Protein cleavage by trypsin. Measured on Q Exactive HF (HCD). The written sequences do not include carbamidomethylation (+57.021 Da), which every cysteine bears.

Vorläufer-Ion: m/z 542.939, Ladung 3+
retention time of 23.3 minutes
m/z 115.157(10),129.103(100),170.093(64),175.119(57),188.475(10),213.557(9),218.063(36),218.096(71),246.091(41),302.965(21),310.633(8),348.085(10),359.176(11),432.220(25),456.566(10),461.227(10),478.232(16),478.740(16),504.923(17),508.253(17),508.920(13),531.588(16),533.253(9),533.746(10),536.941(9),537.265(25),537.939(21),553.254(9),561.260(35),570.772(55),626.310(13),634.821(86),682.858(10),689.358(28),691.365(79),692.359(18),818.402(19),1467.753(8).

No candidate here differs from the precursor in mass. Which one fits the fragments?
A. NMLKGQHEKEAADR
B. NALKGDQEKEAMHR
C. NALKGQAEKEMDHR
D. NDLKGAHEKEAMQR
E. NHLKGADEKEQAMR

Answer: A (NMLKGQHEKEAADR). Matched b and y ions per candidate: 11 for A, 1 for B, 1 for C, 1 for D and 1 for E.

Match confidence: firm
Peaks accounted for: 175.119 is y(1); 432.220 is y(4); 561.260 is y(5); 689.358 is y(6); 818.402 is y(7); 478.232 is y(8)^2+; 570.772 is y(10)^2+; 634.821 is y(11)^2+; 691.365 is y(12)^2+; 504.923 is y(13)^3+; 246.091 is b(2); 359.176 is b(3); 533.253 is y(9)-H2O^2+; 533.746 is y(9)-NH3^2+; 626.310 is y(11)-NH3^2+; 682.858 is y(12)-NH3^2+; 218.096 is a(2); 536.941 is precursor-H2O^3+; 537.265 is precursor-NH3^3+